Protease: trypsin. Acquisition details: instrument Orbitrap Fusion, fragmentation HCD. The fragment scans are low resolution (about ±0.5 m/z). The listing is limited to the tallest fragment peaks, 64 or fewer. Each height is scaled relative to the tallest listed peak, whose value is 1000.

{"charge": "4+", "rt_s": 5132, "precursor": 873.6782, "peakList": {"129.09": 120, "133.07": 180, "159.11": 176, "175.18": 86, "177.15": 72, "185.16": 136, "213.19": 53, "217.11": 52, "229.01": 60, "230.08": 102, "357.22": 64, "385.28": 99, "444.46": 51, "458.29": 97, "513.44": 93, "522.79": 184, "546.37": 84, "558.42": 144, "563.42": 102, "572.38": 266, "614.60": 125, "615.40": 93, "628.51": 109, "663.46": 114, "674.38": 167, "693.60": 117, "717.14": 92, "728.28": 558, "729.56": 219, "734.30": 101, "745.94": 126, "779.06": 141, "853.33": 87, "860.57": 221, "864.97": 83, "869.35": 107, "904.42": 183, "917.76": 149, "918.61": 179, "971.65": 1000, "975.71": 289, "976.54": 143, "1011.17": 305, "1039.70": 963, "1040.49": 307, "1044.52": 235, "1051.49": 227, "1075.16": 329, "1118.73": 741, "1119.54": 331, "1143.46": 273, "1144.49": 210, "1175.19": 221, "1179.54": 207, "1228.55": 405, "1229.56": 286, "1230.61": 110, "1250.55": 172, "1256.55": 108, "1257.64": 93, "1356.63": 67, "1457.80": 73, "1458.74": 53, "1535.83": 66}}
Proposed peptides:
  ESWQDK(ac)VEVLSAGADDYVTKPFHIEEVMAR, fair
Measured neutral mass: 3490.684 Da
Peak labels:
- y_1, 175.18
- y_6, 734.30
- y_10, 1228.55
- y_11, 1356.63
- y_12, 1457.80
- y_12(2+), 729.56
- y_13(2+), 779.06
- y_14(2+), 860.57
- y_15(2+), 917.76
- y_16(2+), 975.71
- y_17(2+), 1011.17
- y_17(3+), 674.38
- y_18(2+), 1039.70
- y_18(3+), 693.60
- y_19(2+), 1075.16
- y_20(2+), 1118.73
- y_21(2+), 1175.19
- b_2, 217.11
- b_8, 1044.52
- b_8(2+), 522.79
- b_9, 1143.46
- b_9(2+), 572.38
- b_10, 1256.55
- y_2-NH3, 229.01
- b_7(2+) or y_4-H2O, 458.29
- y_19(3+) or y_6-NH3, 717.14
- parent-H2O(4+), 869.35
- imm W, 159.11
- b_9 isotope, 1144.49
- y_10 isotope, 1229.56
- b_10 isotope, 1257.64
- y_12 isotope, 1458.74